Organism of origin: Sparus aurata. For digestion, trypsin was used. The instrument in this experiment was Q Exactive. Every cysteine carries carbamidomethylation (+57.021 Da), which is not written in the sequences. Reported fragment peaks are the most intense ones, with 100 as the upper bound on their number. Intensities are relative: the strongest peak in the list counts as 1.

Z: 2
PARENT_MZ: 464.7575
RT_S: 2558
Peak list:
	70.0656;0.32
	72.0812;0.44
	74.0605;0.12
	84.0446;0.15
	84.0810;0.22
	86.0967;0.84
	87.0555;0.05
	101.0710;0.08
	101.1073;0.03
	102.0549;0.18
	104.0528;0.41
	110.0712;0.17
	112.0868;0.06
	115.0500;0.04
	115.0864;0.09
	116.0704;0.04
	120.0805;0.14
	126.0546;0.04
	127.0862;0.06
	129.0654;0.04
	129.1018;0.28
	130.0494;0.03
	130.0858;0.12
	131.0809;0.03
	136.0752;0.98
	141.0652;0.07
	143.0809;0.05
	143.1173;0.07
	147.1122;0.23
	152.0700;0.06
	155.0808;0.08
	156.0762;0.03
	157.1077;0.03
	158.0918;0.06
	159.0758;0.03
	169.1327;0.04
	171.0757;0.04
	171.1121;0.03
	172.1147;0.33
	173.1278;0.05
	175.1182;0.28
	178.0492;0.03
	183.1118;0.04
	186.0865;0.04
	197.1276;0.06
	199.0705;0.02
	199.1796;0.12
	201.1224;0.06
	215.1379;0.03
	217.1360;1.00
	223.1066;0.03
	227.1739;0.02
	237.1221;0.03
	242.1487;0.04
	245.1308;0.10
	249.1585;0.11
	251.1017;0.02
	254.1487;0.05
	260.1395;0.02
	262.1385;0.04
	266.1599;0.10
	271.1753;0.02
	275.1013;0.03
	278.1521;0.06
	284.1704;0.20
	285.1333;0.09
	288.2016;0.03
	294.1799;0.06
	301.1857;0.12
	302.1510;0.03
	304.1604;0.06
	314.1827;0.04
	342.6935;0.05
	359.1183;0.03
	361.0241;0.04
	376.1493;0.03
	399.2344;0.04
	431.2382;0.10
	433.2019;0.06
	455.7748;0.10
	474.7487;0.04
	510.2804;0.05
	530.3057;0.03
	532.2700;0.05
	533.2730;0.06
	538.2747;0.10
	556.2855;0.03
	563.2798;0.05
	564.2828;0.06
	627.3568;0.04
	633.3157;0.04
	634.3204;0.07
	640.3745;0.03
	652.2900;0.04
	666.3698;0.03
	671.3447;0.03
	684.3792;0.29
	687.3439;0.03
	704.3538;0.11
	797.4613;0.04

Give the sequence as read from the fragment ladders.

Precursor at m/z 464.7575 and 2+, hence neutral mass 927.500 Da.

y ions read from the C-terminal end; the starting point is water plus a proton (19.018):
y1 147.1122: +128.0944 = K
y2 284.1704: +137.0582 = H
y3 431.2382: +147.0678 = F
y4 530.3057: +99.0675 = V
y5 627.3568: +97.0511 = P
y6 684.3792: +57.0224 = G
y7 797.4613: +113.0821 = L/I
Interval from the last y ion to the full peptide (MH+): 131.05 = M

Reading from the N-terminal end, the b series starts at a proton (1.007):
b2 245.1308: +244.1235 = tentatively F + P, or L/I + M, order unknown
b3 302.1510: +57.0202 = G

The matched peptide is MIGPVFHK, calculated mass 927.500 Da. Telling L from I takes more than these masses.

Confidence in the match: 0.99
Ion assignments: {"147.1122": "y1", "284.1704": "y2", "431.2382": "y3", "530.3057": "y4", "627.3568": "y5", "314.1827": "y5(2+)", "684.3792": "y6", "342.6935": "y6(2+)", "797.4613": "y7", "399.2344": "y7(2+)", "245.1308": "b2", "302.1510": "b3", "129.1018": "y1-H2O", "130.0858": "y1-NH3", "266.1599": "y2-H2O", "217.1360": "a2", "127.0862": "int. GP-CO", "143.1173": "int. IG-CO", "155.0808": "int. GP", "169.1327": "int. PV-CO", "171.1121": "int. IG", "197.1276": "int. PV", "254.1487": "int. GPV", "285.1333": "int. FH", "70.0656": "Imm-P", "72.0812": "Imm-V", "84.0810": "Imm-K-NH3", "86.0967": "Imm-L/I", "101.1073": "Imm-K", "104.0528": "Imm-M", "110.0712": "Imm-H", "120.0805": "Imm-F"}